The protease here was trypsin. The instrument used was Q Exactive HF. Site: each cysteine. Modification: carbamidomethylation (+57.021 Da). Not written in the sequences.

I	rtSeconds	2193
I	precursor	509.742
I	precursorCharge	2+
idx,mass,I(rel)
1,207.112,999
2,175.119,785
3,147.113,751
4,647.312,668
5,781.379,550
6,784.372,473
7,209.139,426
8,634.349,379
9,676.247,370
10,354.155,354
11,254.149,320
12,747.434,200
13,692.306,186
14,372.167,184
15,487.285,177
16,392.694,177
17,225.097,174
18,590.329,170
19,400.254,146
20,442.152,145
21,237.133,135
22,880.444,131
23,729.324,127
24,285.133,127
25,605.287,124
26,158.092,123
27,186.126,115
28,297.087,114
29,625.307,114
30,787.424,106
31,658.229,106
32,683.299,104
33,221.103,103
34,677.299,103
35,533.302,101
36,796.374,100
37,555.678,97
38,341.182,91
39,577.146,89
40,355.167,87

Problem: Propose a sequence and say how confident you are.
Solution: SFHCSGPVK (99%)

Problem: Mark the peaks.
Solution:
  147.113 y1
  400.254 y4
  487.285 y5
  647.312 y6
  784.372 y7
  392.694 y7++
  372.167 b3
  676.247 b6
  354.155 b3-H2O
  658.229 b6-H2O
  207.112 a2
  254.149 int(GPV)
  285.133 int(FH)
  341.182 int(SGPV)
  442.152 int(HCSG)

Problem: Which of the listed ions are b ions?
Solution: b3 and b6.

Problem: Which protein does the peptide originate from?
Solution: Transmembrane protein 87B (TMEM87B, Q96K49), residues 78 to 86.